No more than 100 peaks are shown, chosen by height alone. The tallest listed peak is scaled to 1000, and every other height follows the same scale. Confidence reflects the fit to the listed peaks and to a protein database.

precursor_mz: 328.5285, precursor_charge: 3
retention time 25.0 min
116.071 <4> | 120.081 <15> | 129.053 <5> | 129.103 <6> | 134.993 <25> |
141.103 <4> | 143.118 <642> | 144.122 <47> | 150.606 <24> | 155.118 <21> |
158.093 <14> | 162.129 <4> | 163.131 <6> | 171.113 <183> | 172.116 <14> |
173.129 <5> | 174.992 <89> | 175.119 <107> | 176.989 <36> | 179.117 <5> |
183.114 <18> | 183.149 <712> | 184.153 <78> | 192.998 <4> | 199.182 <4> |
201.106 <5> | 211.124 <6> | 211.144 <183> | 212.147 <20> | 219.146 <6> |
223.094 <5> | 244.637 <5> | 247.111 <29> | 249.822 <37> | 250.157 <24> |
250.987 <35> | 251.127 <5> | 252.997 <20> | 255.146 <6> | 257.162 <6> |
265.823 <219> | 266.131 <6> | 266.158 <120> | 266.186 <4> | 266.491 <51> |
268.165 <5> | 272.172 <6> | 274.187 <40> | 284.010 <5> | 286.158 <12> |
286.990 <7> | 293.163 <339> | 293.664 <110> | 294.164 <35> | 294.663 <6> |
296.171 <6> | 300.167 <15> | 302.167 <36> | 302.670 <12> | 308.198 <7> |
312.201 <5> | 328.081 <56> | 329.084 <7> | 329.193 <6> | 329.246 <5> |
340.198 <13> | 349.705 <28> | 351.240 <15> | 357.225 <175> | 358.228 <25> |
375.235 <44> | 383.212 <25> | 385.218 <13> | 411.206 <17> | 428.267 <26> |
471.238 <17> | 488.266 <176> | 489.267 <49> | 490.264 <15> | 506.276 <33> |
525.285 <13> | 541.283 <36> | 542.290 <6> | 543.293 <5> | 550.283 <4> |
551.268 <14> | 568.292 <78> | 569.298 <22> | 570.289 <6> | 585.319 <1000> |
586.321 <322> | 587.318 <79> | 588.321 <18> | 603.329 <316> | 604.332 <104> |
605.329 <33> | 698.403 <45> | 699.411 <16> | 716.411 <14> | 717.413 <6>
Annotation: 143.118 (a(2)+), 144.122 (a(2)+ isotope), 158.093 (y(1)-NH3+), 171.113 (b(2)+), 172.116 (b(2)+ isotope), 175.119 (y(1)+), 179.117 (y(3)-H2O++), 183.149 (internal PL-CO), 184.153 (internal PL-CO isotope), 211.144 (internal PL), 212.147 (internal PL isotope), 244.637 (y(4)-H2O++), 257.162 (y(2)-NH3+), 268.165 (b(3)+), 274.187 (y(2)+), 293.163 (y(5)-H2O++), 293.664 (y(5)-H2O++ isotope), 294.164 (y(5)-H2O++ 2nd isotope), 294.663 (y(5)-H2O++ 3rd isotope), 302.167 (y(5)++), 302.670 (y(5)++ isotope), 308.198 (internal PLP), 349.705 (y(6)-H2O++), 357.225 (y(3)-H2O+), 358.228 (y(3)-H2O+ isotope), 375.235 (y(3)+), 488.266 (y(4)-H2O+), 489.267 (y(4)-H2O+ isotope), 506.276 (y(4)+), 585.319 (y(5)-H2O+), 586.321 (y(5)-H2O+ isotope), 603.329 (y(5)+), 604.332 (y(5)+ isotope), 698.403 (y(6)-H2O+), 699.411 (y(6)-H2O+ isotope), 716.411 (y(6)+), 717.413 (y(6)+ isotope)
Sequence: AVPLPMTVR - confident
Modifications: none | Theoretical neutral mass: 982.5634 Da | Mass error: +0.3 ppm | Intensity explained: 78% | Bonds covered: 7 of 8 | Neutral mass: 982.564 Da | Residues the ladder does not order: A1-V2

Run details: Species of origin: Homo sapiens. Proteolysis: trypsin. Fragmented by HCD.